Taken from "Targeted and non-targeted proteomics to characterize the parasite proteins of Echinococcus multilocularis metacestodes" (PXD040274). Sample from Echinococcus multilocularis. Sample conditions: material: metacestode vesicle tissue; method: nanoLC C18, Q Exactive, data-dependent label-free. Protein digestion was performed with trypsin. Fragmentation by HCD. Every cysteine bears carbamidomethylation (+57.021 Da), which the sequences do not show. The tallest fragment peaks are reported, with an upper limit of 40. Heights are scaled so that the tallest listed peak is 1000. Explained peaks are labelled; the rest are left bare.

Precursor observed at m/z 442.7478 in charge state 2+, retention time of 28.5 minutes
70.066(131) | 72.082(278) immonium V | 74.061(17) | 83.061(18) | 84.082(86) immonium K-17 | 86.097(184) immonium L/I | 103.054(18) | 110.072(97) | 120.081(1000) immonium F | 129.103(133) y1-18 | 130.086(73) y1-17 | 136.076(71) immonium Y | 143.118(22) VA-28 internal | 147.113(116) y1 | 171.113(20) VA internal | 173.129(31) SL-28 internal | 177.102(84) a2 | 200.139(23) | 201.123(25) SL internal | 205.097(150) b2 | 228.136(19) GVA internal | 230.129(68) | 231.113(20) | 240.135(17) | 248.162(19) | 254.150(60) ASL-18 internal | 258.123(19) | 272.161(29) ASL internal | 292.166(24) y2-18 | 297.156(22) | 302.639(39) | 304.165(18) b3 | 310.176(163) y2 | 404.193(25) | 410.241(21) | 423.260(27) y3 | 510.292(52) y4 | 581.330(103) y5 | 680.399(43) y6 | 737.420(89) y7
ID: FGVASLYK, probability 0.99
Formula: C43H65N9O11; Theoretical neutral mass: 883.4804 Da; Mass error: +0.8 ppm; Share of listed intensity explained: 84%; Bond coverage: 7 of 7; Species: Echinococcus multilocularis